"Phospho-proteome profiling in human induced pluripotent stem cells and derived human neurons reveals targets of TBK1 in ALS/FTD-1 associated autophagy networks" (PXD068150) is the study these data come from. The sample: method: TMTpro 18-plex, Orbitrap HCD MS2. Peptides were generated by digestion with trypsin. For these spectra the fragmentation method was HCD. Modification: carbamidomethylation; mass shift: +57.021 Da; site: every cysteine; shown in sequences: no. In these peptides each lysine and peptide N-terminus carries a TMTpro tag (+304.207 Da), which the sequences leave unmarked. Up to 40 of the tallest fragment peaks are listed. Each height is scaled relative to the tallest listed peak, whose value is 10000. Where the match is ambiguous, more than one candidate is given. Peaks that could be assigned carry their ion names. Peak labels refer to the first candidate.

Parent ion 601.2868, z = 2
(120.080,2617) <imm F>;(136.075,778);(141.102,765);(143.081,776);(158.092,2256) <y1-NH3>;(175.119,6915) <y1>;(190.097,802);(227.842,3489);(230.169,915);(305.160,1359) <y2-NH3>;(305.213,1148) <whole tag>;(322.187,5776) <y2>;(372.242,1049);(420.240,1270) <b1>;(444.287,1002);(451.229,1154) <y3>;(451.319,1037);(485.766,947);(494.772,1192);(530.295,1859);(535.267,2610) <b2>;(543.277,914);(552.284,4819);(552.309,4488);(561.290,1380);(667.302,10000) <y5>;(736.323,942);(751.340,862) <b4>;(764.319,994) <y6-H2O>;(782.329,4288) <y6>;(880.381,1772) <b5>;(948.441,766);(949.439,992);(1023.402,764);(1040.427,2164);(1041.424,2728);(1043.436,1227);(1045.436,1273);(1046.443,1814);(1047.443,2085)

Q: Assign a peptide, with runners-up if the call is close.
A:
  DN[Deamidated]SEEFR: 0.99

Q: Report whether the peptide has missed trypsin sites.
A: No missed cleavages.

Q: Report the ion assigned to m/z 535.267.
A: The m/z 535.267 peak is b2, meaning the first 2 residues (DN), charge 1+.